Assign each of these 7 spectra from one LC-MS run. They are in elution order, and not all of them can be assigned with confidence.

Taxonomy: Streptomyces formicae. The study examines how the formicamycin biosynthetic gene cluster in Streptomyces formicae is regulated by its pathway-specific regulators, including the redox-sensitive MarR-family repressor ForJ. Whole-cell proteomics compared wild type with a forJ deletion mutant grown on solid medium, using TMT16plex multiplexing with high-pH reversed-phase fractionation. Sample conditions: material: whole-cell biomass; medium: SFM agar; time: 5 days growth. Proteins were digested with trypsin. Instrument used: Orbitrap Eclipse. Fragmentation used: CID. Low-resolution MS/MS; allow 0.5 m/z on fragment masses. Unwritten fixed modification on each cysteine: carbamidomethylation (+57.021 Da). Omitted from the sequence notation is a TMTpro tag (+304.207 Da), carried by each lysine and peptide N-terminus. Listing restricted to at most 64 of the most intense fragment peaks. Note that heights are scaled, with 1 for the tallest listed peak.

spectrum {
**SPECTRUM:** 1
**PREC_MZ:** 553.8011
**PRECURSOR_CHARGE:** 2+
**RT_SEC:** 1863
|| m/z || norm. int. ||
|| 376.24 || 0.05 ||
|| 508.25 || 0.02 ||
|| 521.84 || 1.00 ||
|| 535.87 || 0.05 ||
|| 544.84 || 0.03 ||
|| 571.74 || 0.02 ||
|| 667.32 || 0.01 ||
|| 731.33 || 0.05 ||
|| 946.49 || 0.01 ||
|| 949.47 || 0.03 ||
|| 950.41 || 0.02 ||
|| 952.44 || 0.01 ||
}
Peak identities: y7 at 731.33, b1 at 376.24, p-18(2+) at 544.84
Potential peptides: {"APPM[Oxidation]SAGR": "60%"}

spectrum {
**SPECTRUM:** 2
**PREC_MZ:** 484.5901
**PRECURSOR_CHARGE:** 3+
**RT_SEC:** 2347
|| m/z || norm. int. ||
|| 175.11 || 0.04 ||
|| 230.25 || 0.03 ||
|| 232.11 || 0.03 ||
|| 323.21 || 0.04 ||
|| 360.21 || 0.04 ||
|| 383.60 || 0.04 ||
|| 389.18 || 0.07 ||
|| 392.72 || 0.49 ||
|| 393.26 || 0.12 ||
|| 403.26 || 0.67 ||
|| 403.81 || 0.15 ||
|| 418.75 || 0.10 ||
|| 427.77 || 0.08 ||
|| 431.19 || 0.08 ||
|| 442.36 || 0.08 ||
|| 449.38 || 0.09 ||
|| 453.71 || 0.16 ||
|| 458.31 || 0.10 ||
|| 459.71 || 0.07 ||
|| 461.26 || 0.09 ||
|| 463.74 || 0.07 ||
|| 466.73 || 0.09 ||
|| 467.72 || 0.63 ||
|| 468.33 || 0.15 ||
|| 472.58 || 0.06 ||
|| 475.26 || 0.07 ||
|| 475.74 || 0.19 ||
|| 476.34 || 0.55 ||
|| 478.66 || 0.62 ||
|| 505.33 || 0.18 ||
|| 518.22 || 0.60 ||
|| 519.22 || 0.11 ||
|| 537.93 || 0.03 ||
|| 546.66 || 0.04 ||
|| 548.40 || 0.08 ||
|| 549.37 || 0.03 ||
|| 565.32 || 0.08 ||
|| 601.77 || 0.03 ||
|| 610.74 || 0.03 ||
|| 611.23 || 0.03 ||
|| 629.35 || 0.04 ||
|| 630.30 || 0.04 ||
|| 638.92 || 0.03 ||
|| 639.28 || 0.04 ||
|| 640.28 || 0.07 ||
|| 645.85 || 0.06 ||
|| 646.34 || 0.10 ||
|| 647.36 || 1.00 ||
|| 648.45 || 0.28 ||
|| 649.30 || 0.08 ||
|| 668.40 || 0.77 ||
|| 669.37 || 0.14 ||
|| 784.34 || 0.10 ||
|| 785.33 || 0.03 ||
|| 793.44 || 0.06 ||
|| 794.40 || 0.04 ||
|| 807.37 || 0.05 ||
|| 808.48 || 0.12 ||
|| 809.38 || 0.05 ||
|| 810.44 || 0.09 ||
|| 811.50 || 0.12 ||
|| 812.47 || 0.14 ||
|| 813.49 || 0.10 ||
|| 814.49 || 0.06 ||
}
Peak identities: y1 at 175.11, y2 at 232.11, y3 at 360.21, y4 at 461.26, y5 at 518.22, y6 at 647.36, y7 at 784.34, y7(2+) at 392.72, b2 at 505.33, b3 at 668.40, b4(2+) at 403.26, b5(2+) at 467.72, b9(2+) at 639.28, p-18(3+) at 478.66, y5 isotope at 519.22, y6 isotope at 648.45, b3 isotope at 669.37, y7 isotope at 785.33
Potential peptides: {"SLYHEGTQGR": "99%"}
Formula: C56[13C]7H99N17[15N]2O20 | Calculated mass: 1450.7489 Da

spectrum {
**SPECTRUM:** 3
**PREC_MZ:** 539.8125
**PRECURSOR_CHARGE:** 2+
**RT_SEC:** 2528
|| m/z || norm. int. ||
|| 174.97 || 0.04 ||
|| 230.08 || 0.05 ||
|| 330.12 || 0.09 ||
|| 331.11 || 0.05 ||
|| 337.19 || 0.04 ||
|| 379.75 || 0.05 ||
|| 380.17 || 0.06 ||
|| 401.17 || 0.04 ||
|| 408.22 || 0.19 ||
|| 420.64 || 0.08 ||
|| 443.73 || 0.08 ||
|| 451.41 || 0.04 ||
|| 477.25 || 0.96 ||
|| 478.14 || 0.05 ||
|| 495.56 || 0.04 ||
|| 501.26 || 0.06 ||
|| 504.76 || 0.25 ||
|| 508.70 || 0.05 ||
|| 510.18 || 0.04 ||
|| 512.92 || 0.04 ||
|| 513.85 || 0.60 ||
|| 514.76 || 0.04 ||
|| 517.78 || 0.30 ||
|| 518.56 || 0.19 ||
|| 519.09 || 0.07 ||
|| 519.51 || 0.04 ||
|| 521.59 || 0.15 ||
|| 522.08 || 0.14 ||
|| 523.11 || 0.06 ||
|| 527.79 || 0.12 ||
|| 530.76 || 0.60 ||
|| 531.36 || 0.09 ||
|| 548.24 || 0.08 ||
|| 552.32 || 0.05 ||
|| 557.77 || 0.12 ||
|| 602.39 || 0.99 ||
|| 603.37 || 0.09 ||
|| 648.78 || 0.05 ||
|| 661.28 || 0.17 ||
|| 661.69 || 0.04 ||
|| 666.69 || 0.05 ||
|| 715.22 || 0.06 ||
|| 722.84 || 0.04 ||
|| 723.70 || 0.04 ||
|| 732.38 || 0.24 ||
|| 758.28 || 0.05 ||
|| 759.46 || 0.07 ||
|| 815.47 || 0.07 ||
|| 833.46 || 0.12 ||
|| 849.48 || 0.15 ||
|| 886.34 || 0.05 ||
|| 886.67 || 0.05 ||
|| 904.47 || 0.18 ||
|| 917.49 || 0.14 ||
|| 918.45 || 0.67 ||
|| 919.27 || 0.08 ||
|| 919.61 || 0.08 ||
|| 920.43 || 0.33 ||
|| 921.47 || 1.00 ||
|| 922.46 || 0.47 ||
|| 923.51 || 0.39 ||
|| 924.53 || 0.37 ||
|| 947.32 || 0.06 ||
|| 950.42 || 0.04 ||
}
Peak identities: y1 at 174.97, y6 at 602.39, b2 at 477.25, b3 at 548.24, b4 at 661.28, b5 at 732.38, b6 at 833.46, b7 at 904.47, y3-17 at 330.12, y4-17 at 401.17, b6-18 at 815.47, p-18(2+) at 530.76, b2 isotope at 478.14, y6 isotope at 603.37
Potential peptides: {"GDALATAR": "99%"}
Formula: C39[13C]7H80N12[15N]2O15 | Calculated mass: 1077.6103 Da

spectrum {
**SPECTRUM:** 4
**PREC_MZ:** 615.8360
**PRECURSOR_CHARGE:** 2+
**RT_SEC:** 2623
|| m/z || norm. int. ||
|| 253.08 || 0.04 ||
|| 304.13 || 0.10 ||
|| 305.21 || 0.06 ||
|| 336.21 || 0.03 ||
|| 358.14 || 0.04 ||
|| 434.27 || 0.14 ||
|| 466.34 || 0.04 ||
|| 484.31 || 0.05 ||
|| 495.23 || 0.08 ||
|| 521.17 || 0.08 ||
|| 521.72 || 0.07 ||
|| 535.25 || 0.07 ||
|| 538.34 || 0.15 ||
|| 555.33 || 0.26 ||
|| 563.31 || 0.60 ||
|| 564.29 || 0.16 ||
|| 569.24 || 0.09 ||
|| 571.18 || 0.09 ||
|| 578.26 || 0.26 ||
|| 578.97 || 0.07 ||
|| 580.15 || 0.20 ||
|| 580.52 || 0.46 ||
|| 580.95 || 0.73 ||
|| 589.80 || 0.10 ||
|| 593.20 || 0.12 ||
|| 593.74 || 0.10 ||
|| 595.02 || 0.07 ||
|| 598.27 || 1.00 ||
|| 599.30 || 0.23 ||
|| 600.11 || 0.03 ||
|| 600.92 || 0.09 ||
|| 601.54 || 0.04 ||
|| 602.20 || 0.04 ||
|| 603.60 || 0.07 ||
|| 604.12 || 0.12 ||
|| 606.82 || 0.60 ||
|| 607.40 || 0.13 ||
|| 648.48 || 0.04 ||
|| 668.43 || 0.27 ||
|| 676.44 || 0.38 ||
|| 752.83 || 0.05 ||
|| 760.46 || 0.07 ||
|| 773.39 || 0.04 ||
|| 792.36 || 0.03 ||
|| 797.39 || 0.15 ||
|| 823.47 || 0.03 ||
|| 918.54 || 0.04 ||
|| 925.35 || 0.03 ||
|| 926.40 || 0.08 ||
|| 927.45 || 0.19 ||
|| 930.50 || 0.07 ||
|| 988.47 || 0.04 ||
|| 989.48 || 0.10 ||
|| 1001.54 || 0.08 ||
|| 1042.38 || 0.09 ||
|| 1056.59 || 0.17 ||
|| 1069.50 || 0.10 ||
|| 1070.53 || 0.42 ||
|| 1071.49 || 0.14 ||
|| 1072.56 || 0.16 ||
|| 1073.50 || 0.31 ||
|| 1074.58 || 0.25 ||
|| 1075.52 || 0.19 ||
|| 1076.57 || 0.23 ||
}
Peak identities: y2 at 304.13, y5 at 555.33, y6 at 668.43, y7 at 797.39, b1 at 434.27, b2 at 563.31, b3 at 676.44, b4 at 773.39, b6 at 927.45, b7 at 1056.59, a2 at 535.25, a3 at 648.48, p-18(2+) at 606.82, b2 isotope at 564.29
Potential peptides: {"EELPPGER": "99%"}
Formula: C47[13C]7H88N12[15N]2O18 | Calculated mass: 1229.6577 Da

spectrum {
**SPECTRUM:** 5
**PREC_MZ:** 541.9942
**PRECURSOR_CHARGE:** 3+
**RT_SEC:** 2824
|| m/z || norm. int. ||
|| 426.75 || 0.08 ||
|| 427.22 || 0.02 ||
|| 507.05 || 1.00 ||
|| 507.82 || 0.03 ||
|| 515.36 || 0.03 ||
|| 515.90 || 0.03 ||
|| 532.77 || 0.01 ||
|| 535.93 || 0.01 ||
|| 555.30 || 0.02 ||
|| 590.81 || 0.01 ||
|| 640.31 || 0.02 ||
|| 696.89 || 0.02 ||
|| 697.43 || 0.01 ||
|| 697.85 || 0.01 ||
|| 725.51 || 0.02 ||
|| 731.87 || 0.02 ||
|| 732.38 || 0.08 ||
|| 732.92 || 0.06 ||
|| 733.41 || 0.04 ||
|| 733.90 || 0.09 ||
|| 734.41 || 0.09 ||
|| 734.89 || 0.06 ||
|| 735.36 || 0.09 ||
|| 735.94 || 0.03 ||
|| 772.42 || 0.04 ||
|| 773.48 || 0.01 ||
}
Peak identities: y5 at 515.36, y7 at 772.42, b2(2+) at 426.75, b6(2+) at 640.31, y7 isotope at 773.48
Potential peptides: {"KDQEAVIGR": "90%"}
Formula: C58[13C]14H124N16[15N]4O21 | Calculated mass: 1622.9601 Da

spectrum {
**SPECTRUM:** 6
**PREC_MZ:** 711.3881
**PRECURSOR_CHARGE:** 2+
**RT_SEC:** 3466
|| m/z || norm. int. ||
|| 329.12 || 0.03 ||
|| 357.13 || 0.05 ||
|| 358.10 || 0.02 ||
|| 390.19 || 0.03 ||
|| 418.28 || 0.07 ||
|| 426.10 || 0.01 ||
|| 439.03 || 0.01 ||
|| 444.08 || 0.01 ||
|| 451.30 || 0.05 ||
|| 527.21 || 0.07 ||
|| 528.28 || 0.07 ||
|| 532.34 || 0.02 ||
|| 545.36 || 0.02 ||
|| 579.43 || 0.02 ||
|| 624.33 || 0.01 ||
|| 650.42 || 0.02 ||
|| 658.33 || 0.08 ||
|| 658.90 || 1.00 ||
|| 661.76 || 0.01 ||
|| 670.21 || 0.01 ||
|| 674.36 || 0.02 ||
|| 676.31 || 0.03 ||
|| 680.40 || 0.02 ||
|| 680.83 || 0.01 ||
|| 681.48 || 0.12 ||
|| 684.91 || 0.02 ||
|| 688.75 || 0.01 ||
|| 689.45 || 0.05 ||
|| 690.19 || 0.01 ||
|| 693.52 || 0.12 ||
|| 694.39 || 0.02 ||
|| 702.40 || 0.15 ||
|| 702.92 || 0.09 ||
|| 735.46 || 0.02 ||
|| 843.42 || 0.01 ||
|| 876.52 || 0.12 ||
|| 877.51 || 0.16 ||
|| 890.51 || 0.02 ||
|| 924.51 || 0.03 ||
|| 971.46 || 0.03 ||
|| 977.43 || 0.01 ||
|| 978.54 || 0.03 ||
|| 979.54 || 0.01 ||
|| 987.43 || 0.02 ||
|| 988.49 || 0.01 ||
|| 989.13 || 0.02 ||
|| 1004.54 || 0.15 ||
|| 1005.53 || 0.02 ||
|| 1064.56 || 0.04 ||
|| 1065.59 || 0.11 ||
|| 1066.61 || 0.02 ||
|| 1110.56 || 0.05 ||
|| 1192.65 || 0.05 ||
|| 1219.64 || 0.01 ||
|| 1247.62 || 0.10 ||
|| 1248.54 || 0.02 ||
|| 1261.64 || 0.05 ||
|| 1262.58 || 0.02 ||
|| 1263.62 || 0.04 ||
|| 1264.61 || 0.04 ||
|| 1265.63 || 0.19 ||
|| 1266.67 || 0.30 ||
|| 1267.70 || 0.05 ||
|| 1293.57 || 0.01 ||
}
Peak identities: y8 at 1004.54, b1 at 418.28, b2 at 532.34, b6 at 924.51, b7 at 1110.56, b8 at 1247.62, y8-17 at 987.43, a1 at 390.19, p-18(2+) at 702.40, y8-17 isotope at 988.49, y8 isotope at 1005.53, b8 isotope at 1248.54
Potential peptides: {"INGYTAWHR": "90%"}
Formula: C59[13C]7H97N17[15N]2O16 | Calculated mass: 1420.7536 Da

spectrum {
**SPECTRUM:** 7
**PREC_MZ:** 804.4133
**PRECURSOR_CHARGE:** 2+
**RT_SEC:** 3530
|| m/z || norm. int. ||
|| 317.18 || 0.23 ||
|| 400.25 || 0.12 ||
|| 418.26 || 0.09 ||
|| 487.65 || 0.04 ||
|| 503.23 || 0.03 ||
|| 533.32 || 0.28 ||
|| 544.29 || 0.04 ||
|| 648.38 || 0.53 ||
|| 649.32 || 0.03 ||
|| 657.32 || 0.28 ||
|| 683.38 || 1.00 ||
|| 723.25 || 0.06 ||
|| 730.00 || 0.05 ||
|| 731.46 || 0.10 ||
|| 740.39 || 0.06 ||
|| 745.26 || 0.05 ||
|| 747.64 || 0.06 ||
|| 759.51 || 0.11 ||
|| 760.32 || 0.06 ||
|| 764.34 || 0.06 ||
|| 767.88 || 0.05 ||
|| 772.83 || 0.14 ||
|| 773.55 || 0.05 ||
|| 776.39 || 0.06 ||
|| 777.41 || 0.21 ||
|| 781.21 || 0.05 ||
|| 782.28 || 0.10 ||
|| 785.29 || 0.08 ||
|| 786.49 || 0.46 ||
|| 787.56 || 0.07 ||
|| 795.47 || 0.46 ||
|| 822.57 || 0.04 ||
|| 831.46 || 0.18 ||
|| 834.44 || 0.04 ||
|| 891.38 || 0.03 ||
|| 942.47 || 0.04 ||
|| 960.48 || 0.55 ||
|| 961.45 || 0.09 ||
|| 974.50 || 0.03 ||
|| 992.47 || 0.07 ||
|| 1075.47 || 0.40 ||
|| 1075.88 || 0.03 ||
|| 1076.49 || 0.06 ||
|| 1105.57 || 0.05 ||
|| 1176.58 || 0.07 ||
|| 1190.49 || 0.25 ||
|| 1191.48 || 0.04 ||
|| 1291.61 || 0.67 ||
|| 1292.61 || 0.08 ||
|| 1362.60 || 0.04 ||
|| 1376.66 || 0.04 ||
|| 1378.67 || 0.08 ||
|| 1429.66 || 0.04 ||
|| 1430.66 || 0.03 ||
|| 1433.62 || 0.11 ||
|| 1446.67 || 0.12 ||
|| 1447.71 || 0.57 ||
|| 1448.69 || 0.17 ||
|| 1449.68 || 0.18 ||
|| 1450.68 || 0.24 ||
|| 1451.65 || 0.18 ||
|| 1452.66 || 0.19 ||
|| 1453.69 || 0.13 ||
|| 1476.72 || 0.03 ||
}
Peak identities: y3 at 317.18, y5 at 503.23, y9 at 831.46, y10 at 960.48, y11 at 1075.47, y12 at 1190.49, b1 at 418.26, b2 at 533.32, b3 at 648.38, b4 at 777.41, b5 at 834.44, b6 at 891.38, b7 at 992.47, b8 at 1105.57, b9 at 1176.58, b10 at 1291.61, b11 at 1362.60, b12 at 1433.62, y10-18 at 942.47, b4-18 at 759.51, b7-18 at 974.50, p-18(2+) at 795.47, b3 isotope at 649.32, y10 isotope at 961.45, y12 isotope at 1191.48, b10 isotope at 1292.61
Potential peptides: {"LDDEGGTLADAAR": "99%"}
Formula: C60[13C]7H111N17[15N]2O26 | Calculated mass: 1606.8123 Da